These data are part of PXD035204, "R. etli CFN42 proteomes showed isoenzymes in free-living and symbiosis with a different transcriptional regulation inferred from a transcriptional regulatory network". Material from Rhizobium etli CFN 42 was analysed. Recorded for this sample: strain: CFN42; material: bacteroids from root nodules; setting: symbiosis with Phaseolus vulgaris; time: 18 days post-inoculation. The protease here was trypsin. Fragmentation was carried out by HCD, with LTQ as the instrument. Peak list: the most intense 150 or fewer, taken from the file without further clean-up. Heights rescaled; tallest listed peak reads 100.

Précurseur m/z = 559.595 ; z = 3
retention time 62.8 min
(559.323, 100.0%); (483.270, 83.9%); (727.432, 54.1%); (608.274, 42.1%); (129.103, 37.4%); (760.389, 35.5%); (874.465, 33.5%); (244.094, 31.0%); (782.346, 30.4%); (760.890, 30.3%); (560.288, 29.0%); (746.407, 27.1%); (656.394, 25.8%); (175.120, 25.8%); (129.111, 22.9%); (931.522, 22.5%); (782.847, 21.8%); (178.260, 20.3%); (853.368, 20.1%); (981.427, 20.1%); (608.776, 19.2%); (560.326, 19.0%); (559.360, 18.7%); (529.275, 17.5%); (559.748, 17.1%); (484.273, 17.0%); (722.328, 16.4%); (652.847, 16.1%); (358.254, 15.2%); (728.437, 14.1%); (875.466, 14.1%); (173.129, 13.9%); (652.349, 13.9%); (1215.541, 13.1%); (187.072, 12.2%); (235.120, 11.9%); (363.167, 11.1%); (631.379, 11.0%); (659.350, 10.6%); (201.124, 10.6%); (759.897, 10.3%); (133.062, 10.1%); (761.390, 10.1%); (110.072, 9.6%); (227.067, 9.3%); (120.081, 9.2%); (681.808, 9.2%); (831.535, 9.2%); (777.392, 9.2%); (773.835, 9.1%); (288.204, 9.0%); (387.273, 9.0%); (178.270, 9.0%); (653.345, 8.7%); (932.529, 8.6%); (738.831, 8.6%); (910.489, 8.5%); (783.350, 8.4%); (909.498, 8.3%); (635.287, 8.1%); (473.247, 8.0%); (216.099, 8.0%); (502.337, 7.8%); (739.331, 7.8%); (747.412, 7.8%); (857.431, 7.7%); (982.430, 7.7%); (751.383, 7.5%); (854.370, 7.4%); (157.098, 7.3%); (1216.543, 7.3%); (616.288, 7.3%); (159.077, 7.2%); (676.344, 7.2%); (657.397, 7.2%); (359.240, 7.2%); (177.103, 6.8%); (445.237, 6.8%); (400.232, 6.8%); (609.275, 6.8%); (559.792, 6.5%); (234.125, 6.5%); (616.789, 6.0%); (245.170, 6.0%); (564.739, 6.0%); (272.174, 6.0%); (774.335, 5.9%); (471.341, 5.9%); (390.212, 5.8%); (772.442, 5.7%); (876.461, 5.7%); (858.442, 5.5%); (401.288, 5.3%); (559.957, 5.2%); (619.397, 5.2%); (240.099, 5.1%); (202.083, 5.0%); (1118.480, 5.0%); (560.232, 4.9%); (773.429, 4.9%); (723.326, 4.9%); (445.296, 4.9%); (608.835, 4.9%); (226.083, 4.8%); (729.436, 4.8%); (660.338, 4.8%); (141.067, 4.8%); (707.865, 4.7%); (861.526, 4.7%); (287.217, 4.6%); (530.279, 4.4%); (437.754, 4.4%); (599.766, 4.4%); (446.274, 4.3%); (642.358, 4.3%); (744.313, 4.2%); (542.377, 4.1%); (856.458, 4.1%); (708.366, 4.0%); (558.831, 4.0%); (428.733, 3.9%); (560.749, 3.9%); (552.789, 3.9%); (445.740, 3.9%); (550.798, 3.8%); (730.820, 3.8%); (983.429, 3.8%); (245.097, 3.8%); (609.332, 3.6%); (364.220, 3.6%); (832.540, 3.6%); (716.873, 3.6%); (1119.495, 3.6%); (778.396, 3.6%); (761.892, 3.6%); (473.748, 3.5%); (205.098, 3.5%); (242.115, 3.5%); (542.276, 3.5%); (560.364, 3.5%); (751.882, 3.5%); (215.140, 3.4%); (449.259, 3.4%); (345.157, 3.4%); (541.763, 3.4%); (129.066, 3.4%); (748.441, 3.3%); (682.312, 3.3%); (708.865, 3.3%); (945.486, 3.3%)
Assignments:
175.120 y1+
390.212 y3+
722.328 y7+
853.368 y8+
981.427 y9+
1118.480 y10+
1215.541 y11+
608.274 y11++
681.808 y12++
738.831 y13++
782.346 y14++
201.124 b2+
599.766 y11-NH3++
773.835 y14-NH3++
173.129 a2+
202.083 int. SGG
110.072 Imm-H
120.081 Imm-F
608.776 y11++ M+1
609.275 y11++ M+2
682.312 y12++ M+1
723.326 y7+ M+1
739.331 y13++ M+1
774.335 y14-NH3++ M+1
782.847 y14++ M+1
783.350 y14++ M+2
854.370 y8+ M+1
982.430 y9+ M+1
983.429 y9+ M+2
1216.543 y11+ M+1
Proposed peptides:
* LSNFPHQMSGGMSQR (99%)
Intensity explained: 22%
Cleavages seen: 10 of 14
Protein's organism: Rhizobium etli
Observed mass: 1675.763 Da
Order not fixed by the main ion series: S9-M12, S13-Q14
Probable second peptide in the scan: DQQDETILR, charge 2, m/z 559.28; its peaks: b2+ 244.094, y2+ 288.204, y3+ 401.288, y4+ 502.337, y5+ 631.379, y6+ 746.407, y7+ 874.465